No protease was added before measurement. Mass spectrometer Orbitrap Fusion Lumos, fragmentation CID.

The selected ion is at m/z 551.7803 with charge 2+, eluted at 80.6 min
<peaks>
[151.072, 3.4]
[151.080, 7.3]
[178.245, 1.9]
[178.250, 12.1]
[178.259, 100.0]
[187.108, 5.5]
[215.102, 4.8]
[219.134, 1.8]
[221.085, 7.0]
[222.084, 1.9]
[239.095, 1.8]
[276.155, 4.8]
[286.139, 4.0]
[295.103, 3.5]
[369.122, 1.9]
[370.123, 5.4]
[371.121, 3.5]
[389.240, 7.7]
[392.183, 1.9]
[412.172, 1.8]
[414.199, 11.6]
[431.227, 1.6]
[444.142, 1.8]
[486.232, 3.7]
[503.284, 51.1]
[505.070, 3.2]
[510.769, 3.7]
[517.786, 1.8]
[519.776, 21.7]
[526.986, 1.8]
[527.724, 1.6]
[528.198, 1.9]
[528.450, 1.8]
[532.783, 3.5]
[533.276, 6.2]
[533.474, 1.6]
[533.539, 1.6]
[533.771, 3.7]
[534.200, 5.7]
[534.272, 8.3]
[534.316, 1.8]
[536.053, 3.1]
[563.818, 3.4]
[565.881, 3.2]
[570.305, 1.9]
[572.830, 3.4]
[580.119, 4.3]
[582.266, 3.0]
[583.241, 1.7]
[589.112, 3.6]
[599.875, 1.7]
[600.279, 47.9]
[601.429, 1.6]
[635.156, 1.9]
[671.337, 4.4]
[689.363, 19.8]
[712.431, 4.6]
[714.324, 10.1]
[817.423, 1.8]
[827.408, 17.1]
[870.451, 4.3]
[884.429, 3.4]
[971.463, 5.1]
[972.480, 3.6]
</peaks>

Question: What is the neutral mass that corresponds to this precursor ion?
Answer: The value is 1101.546 Da, the product of (m/z − 1.00728) and 2.

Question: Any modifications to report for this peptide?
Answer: No modifications to list.

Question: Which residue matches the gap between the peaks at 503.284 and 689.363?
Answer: Observed 186.079, residue mass 186.079, matched to tryptophan (W).

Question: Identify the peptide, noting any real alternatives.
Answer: DVAQWNIGSL
Posterior probability: 99%

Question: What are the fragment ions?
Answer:
187.108	a2
215.102	b2
219.134	y2
276.155	y3
286.139	b3
389.240	y4
414.199	b4
503.284	y5
582.266	b5-H2O
600.279	b5
689.363	y6
714.324	b6
817.423	y7
827.408	b7
870.451	y8-H2O
884.429	b8
971.463	b9

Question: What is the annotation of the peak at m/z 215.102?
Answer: m/z 215.102 is assigned as b2, that is, the first 2 residues (DV), charge 1+.

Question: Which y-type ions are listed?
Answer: y2, y3, y4, y5, y6 and y7.

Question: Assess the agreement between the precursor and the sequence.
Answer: The theoretical value, m/z 551.7800, yields a relative error of +0.5 ppm.

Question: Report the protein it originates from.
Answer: Lysine-specific demethylase 4B (KDM4B, O94953), residues 145 to 154.